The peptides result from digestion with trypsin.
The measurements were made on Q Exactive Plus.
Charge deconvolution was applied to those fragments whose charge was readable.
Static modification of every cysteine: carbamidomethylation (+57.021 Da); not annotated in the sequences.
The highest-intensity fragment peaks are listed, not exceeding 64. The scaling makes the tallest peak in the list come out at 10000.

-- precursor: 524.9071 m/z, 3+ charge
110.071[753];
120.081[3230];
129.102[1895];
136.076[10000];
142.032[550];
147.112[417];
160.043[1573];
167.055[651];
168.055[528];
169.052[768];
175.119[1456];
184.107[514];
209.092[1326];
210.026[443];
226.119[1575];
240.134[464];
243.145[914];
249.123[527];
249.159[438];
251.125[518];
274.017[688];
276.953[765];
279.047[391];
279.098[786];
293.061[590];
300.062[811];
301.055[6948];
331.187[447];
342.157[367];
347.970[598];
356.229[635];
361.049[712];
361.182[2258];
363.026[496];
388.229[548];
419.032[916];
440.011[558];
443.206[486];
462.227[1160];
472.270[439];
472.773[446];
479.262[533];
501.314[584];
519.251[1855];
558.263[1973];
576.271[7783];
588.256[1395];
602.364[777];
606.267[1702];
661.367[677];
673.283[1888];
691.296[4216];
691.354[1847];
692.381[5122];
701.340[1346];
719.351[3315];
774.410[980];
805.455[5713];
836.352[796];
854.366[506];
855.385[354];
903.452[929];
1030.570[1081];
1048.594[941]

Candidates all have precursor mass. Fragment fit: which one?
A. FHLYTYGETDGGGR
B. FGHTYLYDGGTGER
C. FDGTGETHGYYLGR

Candidate B, FGHTYLYDGGTGER.

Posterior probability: 99%
Ion assignments:
136.076  immonium Y
576.271  y_6
691.296  y_7
719.351  b_6
120.081  immonium F
361.182  y_3
558.263  y_6-H2O
673.283  y_7-H2O
519.251  y_5
691.354  a_6
606.267  b_5
175.119  y_1
588.256  b_5-H2O
701.340  b_6-H2O
462.227  y_4
836.352  y_8-H2O
279.098  internal-YD
110.071  immonium H
251.125  y_5-H2O++
854.366  y_8
443.206  b_4
342.157  b_3